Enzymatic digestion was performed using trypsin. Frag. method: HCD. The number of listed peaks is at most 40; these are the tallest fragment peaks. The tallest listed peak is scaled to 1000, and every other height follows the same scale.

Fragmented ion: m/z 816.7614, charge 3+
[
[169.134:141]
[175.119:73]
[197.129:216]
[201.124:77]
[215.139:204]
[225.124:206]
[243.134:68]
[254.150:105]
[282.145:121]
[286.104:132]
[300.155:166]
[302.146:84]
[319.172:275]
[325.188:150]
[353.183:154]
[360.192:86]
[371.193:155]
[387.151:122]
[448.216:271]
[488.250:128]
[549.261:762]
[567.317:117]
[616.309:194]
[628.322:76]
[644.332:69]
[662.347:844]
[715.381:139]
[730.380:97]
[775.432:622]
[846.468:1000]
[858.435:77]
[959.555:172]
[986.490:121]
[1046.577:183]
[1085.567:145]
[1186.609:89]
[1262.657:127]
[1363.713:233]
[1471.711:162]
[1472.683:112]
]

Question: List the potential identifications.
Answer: ELGAPVYQQVTSESIAILTESGR (99%)

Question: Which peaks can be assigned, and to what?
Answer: 846.468 y8, 662.347 y6, 549.261 y5, 775.432 y7, 319.172 y3, 448.216 y4, 1363.713 y13, 197.129 internal PV, 225.124 b2-H2O, 215.139 a2, 616.309 internal PVYQQ, 1046.577 y10, 959.555 y9, 300.155 b3, 1471.711 b14-H2O, 371.193 b4, 353.183 b4-H2O, 325.188 internal GAPV, 1085.567 b10, 169.134 internal PV-CO, 715.381 internal PVYQQV, 488.250 internal PVYQ, 1262.657 y12, 282.145 b3-H2O, 986.490 b9, 567.317 b6, 1472.683 b14-NH3, 730.380 b7, 1186.609 b11, 360.192 internal PVY, 302.146 y3-NH3, 201.124 internal VT, 858.435 b8, 175.119 y1, 644.332 y6-H2O, 243.134 b2

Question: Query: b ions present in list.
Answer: b2, b3, b4, b6, b7, b8, b9, b10 and b11.

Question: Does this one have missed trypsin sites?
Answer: Missed sites: 0.

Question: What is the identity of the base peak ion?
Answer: mz=846.468; ion=y8; description=the last 8 residues (AILTESGR), charge 1+

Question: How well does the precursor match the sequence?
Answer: theoretical_mz=816.7587; error=+3.3 ppm.